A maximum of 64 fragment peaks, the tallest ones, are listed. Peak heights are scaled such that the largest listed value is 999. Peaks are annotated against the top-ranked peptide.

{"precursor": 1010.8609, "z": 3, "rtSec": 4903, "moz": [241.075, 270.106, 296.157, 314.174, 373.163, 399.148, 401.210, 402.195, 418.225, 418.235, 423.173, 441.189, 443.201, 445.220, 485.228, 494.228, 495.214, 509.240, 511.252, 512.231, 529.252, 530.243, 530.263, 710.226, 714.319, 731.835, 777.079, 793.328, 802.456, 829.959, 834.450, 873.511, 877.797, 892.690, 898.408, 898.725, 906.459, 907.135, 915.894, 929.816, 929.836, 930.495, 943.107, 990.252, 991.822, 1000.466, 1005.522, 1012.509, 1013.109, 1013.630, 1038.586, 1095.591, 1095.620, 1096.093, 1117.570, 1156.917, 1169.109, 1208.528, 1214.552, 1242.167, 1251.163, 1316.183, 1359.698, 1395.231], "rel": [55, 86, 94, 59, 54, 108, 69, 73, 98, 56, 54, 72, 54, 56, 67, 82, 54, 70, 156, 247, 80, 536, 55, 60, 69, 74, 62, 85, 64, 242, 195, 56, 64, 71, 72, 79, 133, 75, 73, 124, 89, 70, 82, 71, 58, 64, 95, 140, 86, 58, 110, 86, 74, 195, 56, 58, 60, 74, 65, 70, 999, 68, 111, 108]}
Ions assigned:
* 1251.163 = y24++
* 512.231 = b5-NH3+
* 829.959 = y16++
* 1096.093 = y21++ M+1
* 511.252 = b5-H2O+
* 929.816 = y27+++
* 296.157 = b3-H2O+
* 1095.591 = y21++
* 529.252 = b5+
* 1242.167 = y24-H2O++
* 401.210 = b4+
* 314.174 = b3+
Likeliest peptide: ELASQPDVDGFLVGGASLKPEFVDIINAK as its M+1 isotope (about even, 50%); alternatively anything else (about even, 50%)
Precursor neutral mass: 3029.561 Da (M+1 peak)

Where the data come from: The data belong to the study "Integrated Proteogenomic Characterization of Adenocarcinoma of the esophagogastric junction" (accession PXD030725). organism=Homo sapiens. The sample: material: esophagogastric junction tissue. The digest was prepared with trypsin. Instrument for these spectra: autoflex.